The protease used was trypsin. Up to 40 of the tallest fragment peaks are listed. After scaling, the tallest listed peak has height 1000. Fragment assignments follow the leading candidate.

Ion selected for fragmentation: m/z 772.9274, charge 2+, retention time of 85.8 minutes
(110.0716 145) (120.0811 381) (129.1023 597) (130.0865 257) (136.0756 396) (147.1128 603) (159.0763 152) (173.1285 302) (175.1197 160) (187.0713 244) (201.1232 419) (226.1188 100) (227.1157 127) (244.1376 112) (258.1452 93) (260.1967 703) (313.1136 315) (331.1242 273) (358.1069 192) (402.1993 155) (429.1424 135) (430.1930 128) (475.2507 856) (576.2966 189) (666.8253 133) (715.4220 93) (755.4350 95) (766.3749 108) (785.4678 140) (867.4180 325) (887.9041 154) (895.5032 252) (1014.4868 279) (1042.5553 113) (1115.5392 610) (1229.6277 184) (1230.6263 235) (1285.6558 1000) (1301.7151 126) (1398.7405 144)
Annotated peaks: 120.0811 imm. F; 129.1023 y_1-H2O; 130.0865 y_1-NH3; 147.1128 y_1; 227.1157 b_2-NH3; 244.1376 b_2; 260.1967 y_2; 895.5032 b_8; 1042.5553 b_9; 1285.6558 b_12; 1301.7151 y_12; 1398.7405 b_13
Putative IDs:
1. SRPQLLAEFAGDIK	high
Theoretical neutral mass: 1543.8358 Da; Precursor error: +2.8 ppm; Stretches of unproven order: S1-R2, P3-E8, A10-D12